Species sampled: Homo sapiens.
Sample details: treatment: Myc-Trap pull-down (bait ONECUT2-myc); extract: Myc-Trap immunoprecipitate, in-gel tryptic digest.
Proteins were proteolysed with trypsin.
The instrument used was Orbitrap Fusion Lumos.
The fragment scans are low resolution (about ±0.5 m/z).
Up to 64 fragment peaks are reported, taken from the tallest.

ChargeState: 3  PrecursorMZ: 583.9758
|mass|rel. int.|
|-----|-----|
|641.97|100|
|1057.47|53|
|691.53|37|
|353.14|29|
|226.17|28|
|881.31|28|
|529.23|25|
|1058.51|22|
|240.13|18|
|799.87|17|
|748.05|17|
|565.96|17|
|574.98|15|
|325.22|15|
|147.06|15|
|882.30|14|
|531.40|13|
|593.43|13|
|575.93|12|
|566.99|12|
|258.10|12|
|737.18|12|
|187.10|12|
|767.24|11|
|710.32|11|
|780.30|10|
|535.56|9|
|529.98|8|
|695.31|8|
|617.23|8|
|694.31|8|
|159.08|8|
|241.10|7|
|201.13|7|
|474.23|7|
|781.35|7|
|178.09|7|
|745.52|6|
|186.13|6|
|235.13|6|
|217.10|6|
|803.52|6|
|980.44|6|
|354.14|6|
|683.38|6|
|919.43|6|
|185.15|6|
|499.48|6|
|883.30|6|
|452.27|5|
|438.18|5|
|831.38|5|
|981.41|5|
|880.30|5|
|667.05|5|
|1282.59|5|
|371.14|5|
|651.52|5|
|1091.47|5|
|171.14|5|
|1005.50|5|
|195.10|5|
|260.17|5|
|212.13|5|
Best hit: RTPSTTTSSHYLGTLK
Match probability: 99%
Explained intensity: 22%
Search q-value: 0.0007
Source protein: Microtubule-associated protein 9 (MAP9, Q49MG5)
Protein's organism: Homo sapiens
Measured neutral mass: 1748.906 Da
Order not shown by the fragments: R1-T2, S4-T7
Peak identities: y1 = 147.06; b3(2+) = 178.09; b2-H2O = 240.13; b2 = 258.10; y2 = 260.17; b10(3+) = 353.14; b10(2+) = 529.23; y5 = 531.40; b15(3+) = 535.56; b12(2+) = 667.05; y6 = 694.31; b13(2+) = 695.31; b7 = 745.52; y7 = 831.38; b9 = 919.43; y9 = 1005.50